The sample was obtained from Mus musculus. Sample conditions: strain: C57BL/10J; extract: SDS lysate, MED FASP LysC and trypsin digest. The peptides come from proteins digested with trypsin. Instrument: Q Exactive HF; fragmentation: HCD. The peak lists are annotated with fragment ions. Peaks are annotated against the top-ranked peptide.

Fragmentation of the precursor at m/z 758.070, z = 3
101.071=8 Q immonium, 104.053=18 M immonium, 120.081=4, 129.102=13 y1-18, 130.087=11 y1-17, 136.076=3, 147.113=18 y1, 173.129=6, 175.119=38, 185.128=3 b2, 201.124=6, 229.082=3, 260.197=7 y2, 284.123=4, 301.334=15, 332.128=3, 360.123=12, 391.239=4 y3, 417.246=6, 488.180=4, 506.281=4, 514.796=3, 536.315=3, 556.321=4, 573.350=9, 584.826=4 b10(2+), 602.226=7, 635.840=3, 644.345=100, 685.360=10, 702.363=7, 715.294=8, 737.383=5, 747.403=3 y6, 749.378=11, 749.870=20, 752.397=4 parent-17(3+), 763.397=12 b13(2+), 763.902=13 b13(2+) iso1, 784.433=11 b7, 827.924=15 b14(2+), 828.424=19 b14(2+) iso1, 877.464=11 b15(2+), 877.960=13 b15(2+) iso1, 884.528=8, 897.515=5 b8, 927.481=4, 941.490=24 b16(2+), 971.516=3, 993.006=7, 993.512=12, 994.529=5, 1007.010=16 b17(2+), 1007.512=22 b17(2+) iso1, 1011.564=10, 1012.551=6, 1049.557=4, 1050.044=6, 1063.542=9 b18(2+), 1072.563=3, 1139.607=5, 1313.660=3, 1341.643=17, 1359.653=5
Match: IASLERNIRDLEDEVQMLK 0.98
Modifications: none; Elemental formula: C96H166N28O33S; Calculated mass: 2271.1893 Da; Explained intensity: 40%; Backbone bonds with an ion: 10 of 18; Measured neutral mass: 2271.188 Da; Order not fixed by the main ion series: I1-A2, S3-N7, R9-D10, L11-D13